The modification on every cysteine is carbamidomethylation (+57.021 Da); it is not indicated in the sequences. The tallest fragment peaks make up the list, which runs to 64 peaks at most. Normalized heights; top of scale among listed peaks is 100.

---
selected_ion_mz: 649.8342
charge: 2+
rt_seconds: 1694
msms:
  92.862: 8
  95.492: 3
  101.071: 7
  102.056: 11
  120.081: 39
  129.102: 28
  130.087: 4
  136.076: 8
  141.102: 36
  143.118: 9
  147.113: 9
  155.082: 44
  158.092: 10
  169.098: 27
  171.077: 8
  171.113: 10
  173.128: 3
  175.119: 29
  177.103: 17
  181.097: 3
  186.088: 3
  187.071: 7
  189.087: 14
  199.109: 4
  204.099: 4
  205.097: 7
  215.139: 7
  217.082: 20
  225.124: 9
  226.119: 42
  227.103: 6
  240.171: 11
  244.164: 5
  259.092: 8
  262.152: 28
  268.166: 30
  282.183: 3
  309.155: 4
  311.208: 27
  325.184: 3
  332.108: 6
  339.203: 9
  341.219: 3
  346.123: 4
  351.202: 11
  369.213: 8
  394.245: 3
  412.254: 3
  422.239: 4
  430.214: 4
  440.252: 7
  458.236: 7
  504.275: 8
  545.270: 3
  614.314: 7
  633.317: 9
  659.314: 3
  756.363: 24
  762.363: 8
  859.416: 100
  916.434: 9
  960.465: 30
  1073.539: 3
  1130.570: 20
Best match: APGLTPEELESR 99%
PTMs: none
Chemical formula: C55H91N15O21
Calculated monoisotopic mass: 1297.6514 Da
Share of listed intensity explained: 69%
Backbone bonds with an ion: 10 of 11
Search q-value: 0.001
Peak identities:
  859.416 y7
  155.082 int PG
  226.119 b3
  141.102 a2
  268.166 int PGL
  960.465 y8
  175.119 y1
  262.152 y2
  169.098 b2
  311.208 a4
  217.082 int ES
  1130.570 y10
  189.087 int ES-CO
  102.056 immonium E
  158.092 y1-NH3
  171.113 int GL
  143.118 int GL-CO
  633.317 y5
  339.203 b4
  259.092 int EE
  762.363 y6
  369.213 int PGLT
  504.275 y4
  215.139 int LT
  440.252 b5
  614.314 y11(2+)
  227.103 int PE
  422.239 b5-H2O
  430.214 y7(2+)
  199.109 int TP
  1073.539 y9
  181.097 int TP-H2O
  412.254 a5

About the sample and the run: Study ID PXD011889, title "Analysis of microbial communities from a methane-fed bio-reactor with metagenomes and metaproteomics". Recorded for this sample: organism: bioreactor microbial community (Methylocystis, Pseudoxanthomonas, Meiothermus); treatment: methane with selenate as electron acceptor. Enzyme used for proteolysis: trypsin. MS instrument: Q Exactive Plus | fragmentation: HCD.